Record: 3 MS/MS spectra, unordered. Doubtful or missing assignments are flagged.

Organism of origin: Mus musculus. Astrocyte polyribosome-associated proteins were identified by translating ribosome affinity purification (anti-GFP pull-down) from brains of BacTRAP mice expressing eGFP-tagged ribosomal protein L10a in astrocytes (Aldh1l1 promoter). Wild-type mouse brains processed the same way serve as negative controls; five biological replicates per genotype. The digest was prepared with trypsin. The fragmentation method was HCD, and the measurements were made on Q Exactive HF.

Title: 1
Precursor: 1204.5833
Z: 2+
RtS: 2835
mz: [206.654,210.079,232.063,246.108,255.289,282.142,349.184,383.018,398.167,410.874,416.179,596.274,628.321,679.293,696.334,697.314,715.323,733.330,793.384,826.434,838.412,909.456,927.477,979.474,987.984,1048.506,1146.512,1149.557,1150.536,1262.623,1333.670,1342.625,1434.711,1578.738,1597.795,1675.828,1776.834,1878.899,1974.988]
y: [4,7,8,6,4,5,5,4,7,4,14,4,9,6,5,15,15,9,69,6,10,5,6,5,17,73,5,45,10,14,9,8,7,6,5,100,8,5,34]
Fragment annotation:
349.184: y3
696.334: y6
793.384: y7
1048.506: y10
1149.557: y11
1262.623: y12
1333.670: y13
1434.711: y14
1675.828: y17
838.412: y17^2+
1974.988: y20
987.984: y20^2+
246.108: b3
733.330: b8
1146.512: b13
679.293: y6-NH3
979.474: y20-NH3^2+
416.179: b5-H2O
715.323: b8-H2O
1342.625: b15-H2O
1597.795: b18-H2O
1878.899: b21-H2O
282.142: internal PPS
Proposed peptide: SGTSTPTTPGSTAITPGTPPSYSSR
Reliability: 90%
Next best: nothing close
Species: Mus musculus

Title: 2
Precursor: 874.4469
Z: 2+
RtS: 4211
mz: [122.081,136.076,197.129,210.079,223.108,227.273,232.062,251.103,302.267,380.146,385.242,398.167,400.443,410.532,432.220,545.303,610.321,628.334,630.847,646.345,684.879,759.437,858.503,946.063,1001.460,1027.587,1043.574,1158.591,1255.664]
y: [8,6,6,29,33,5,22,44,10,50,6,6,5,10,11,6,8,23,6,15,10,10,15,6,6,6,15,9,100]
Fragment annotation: no assignments
Proposed peptide: unassigned

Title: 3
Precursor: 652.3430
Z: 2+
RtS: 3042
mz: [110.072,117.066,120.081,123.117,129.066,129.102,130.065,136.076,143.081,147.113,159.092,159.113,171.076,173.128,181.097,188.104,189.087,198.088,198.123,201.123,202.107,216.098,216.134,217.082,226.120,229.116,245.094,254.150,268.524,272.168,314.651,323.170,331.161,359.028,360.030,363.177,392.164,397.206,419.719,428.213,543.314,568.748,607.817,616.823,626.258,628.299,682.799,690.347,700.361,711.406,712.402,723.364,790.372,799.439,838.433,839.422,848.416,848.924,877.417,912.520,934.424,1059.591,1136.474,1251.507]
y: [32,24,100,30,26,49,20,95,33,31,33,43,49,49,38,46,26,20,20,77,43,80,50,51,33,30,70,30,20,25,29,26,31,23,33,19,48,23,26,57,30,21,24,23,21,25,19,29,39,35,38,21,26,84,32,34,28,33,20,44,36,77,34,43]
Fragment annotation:
272.168: y2
700.361: y6
799.439: y7
912.520: y8
1059.591: y9
245.094: b2
392.164: b3
181.097: b2-CH4SO
120.081: immonium F
Proposed peptide: PM[Oxidation]FIVNTNVPR
Reliability: 60%
Next best: nothing close